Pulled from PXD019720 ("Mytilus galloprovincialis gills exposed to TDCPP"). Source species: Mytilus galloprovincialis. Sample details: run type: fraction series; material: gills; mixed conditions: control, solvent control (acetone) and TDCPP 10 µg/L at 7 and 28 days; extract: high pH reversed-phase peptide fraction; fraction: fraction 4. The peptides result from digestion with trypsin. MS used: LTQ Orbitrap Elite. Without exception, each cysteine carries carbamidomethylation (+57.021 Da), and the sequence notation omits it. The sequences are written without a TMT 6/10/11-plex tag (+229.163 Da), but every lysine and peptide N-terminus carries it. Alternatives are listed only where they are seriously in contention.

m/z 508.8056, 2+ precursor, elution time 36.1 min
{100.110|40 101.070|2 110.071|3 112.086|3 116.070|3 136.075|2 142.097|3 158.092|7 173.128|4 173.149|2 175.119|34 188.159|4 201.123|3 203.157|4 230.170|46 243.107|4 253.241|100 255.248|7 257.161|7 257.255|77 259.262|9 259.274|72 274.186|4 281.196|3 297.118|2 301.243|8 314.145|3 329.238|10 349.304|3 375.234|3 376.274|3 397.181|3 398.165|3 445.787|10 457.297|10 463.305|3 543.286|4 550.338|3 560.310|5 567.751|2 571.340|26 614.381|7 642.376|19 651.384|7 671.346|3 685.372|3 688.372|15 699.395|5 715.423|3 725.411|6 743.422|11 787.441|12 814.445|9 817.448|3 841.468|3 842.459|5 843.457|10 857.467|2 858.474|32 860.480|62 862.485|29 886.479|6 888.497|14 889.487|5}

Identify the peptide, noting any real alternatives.
VQNATVR (very high)

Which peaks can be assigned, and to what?
Imm-Q (101.070), Imm-R-NH3 (112.086), y1-NH3 (158.092), y1 (175.119), intact tag (230.170), y2-NH3 (257.161), y2 (274.186), a1 (301.243), internal-QNA (314.145), b1 (329.238), y3 (375.234), b2 (457.297), y5-NH3 (543.286), y5 (560.310), b3 (571.340), a4 (614.381), b4 (642.376), y6-NH3 (671.346), y6 (688.372), a5 (715.423), b5-H2O (725.411), b5 (743.422)

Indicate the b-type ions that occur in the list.
b1, b2, b3, b4 and b5.

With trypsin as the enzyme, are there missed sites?
None present.